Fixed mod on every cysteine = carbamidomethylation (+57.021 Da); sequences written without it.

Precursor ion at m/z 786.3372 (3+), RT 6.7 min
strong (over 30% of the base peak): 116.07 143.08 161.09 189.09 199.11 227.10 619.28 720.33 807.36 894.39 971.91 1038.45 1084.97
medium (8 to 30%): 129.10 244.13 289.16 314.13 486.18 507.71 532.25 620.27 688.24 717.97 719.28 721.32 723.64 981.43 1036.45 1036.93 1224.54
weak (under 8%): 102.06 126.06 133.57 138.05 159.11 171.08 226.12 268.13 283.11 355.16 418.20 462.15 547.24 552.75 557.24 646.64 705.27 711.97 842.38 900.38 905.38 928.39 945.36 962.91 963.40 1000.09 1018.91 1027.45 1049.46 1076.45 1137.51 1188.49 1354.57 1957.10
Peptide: STPESGDSDKESVGSSSTSNEGGR (prob. 99%)
Monoisotopic mass: 2355.9898 Da
Error: -0.0 ppm
Explained intensity: 71%
Bonds covered: 16 of 23
Measured neutral mass: 2355.990 Da
Fragment assignments:
1038.45,y11
227.10,PE internal
199.11,TP internal
807.36,y8
619.28,y6
161.09,a2
971.91,y20(2+)
894.39,y9
189.09,b2
720.33,y7
1084.97,y22(2+)
981.43,y10
1224.54,y13
1036.45,y21(2+)
289.16,y3
314.13,PES internal
723.64,y22(3+)
532.25,y5
486.18,PESGD internal
244.13,DK internal
1137.51,y12
171.08,b2-18
928.39,y19(2+)
963.40,y10-18
1076.45,y22-17(2+)
842.38,y17(2+)
102.06,imm E
418.20,y4
962.91,y20-18(2+)
268.13,b3-18

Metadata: The sample under study is from Homo sapiens. The sample: run type: fraction series; material: post-mortem brain tissue; clinical group: dementia; fraction: ERLIC fraction 15. Enzyme used for proteolysis: trypsin. Ions fragmented via HCD.